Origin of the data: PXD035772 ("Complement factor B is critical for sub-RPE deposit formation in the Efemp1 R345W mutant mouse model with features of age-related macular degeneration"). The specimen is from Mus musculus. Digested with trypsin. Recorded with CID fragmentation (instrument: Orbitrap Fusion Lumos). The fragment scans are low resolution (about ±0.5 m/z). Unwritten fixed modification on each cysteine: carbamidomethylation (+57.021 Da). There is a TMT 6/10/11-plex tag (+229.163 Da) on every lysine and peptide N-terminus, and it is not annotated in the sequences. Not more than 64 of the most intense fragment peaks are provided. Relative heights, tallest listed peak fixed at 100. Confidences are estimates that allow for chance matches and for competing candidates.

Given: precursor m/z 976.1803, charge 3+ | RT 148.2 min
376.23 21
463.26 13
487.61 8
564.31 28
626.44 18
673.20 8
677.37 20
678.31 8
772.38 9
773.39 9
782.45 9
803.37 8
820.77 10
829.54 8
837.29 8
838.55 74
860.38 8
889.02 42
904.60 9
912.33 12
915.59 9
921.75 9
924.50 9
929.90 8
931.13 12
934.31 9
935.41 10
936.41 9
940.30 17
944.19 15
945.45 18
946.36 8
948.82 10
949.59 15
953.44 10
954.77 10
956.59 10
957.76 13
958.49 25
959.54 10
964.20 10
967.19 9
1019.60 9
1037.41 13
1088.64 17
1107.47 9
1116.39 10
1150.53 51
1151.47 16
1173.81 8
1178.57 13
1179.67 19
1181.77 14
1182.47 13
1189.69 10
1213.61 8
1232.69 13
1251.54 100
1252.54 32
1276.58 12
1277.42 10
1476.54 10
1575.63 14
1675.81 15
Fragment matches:
376.23  y1
463.26  y2
487.61  y7(2+)
564.31  y3
626.44  b11(2+)
677.37  y4
678.31  y4+i
773.39  b14-H2O(2+) or y5-NH3
782.45  b14(2+)
829.54  y14-H2O(2+)
837.29  b7
838.55  y14(2+)
889.02  y15(2+)
924.50  b8
945.45  y16(2+)
956.59  y7-H2O
1037.41  b9
1088.64  y8
1150.53  b10
1151.47  b10+i
1173.81  b22-NH3(2+)
1189.69  y9
1232.69  b23(2+)
1251.54  b11
1252.54  b11+i
1276.58  y10 or b24(2+)
1476.54  b13
1675.81  y14
Candidates:
  N[+0.9840]SSSSGSSLLTPQSSSTNPSLLTSK, strong
Elemental formula: C116[13C]8H210N30[15N]2O48
Precursor mass error: +0.2 ppm
Protein match: CDKN2A-interacting protein (Cdkn2aip, Q8BI72)
Protein positions: 330-354